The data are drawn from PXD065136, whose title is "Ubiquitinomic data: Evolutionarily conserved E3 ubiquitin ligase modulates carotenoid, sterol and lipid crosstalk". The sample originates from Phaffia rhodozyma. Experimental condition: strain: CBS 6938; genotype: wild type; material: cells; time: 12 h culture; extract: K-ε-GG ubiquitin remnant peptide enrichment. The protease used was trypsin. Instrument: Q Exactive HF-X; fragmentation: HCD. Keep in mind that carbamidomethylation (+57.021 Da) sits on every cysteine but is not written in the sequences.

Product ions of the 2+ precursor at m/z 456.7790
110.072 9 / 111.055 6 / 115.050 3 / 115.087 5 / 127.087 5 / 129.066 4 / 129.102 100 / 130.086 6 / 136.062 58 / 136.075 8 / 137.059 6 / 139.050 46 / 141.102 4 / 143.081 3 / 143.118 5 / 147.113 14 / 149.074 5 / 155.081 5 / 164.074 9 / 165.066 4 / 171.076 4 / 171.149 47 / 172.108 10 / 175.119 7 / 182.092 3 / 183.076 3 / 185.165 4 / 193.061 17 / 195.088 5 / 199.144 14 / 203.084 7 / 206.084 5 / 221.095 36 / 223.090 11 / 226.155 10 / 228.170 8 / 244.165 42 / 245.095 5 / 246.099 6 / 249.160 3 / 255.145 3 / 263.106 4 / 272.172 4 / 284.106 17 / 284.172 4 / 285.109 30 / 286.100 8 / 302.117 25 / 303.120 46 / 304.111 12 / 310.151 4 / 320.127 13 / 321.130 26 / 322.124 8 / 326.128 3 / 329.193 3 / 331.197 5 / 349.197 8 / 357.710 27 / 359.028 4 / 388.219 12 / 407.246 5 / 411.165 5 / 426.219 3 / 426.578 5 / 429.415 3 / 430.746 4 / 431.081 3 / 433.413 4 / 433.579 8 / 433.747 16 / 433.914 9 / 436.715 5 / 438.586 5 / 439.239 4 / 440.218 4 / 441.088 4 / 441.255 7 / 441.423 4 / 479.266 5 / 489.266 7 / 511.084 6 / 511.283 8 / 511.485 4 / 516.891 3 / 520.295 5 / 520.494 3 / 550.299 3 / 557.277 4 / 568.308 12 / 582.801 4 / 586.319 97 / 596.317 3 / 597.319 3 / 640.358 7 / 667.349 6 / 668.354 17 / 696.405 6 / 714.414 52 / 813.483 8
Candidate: VVKPTGPSK (0.95)
Molecular formula: C41H73N11O12
Theoretical neutral mass: 911.5440 Da
Precursor mass error: -0.6 ppm
Cleavages seen: 7 of 8
Protein: Large ribosomal subunit protein eL22 (A0A0F7SIC1)
Taxon: Phaffia rhodozyma
Peak assignments: 147.113 -> y1, 331.197 -> y3, 388.219 -> y4, 489.266 -> y5, 586.319 -> y6, 714.414 -> y7, 357.710 -> y7(2+), 813.483 -> y8, 407.246 -> y8(2+), 199.144 -> b2, 129.102 -> y1-H2O, 130.086 -> y1-NH3, 568.308 -> y6-H2O, 696.405 -> y7-H2O, 349.197 -> y7-NH3(2+), 171.149 -> a2